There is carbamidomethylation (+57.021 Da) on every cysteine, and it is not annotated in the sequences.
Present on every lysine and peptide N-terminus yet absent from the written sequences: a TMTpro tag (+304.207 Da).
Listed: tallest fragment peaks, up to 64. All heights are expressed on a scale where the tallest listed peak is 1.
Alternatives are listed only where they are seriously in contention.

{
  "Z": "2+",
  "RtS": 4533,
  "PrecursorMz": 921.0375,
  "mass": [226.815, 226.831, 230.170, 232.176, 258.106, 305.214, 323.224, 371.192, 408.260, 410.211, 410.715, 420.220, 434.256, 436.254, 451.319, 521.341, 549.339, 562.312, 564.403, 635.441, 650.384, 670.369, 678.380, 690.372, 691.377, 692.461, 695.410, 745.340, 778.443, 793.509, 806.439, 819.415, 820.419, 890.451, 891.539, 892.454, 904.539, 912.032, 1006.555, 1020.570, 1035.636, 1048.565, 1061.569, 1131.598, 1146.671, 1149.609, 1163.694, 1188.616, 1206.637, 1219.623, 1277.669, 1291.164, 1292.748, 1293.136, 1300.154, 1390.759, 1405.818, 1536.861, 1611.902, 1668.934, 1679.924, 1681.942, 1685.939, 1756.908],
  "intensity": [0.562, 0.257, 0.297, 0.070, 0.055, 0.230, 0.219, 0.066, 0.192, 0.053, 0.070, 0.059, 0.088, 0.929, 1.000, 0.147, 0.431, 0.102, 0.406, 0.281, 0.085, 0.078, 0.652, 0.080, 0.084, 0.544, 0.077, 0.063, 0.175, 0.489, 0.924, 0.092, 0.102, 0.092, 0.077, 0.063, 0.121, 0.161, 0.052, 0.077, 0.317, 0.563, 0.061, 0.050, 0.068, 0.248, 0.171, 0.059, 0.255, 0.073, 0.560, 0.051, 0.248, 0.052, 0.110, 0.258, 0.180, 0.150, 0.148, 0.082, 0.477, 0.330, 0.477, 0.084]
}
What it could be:
1. MIEQIETGAIK (99%)
Elemental formula: C69[13C]14H143N15[15N]4O24S
Calculated monoisotopic mass: 1840.0625 Da
Explained intensity: 66%
Bond coverage: 9 of 10
Neutral mass: 1840.060 Da
Peak labels:
internal EQ	258.106
tag ion	305.214
internal IEQ	371.192
a1	408.260
b1	436.254
y1	451.319
a2	521.341
b2	549.339
y2	564.403
y3	635.441
a3	650.384
b3	678.380
y4	692.461
a4	778.443
y5	793.509
b4	806.439
y6-H2O	904.539
p-H2O++	912.032
a6	1020.570
y7	1035.636
b6	1048.565
b7-H2O	1131.598
y8-NH3	1146.671
b7	1149.609
y8	1163.694
b8-H2O	1188.616
b8	1206.637
b9	1277.669
b10	1390.759
y10	1405.818

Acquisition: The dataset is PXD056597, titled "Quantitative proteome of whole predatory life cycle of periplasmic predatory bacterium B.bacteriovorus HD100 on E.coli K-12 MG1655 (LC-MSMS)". Biological source: Bdellovibrio bacteriovorus HD100. Experimental condition: strain: HD100 and K-12 MG1655; material: cell pellet; genotype: wild type; medium: Ca/HEPES buffer. The protein sample was treated with trypsin for digestion. Mass spectrometer: Orbitrap Fusion Lumos.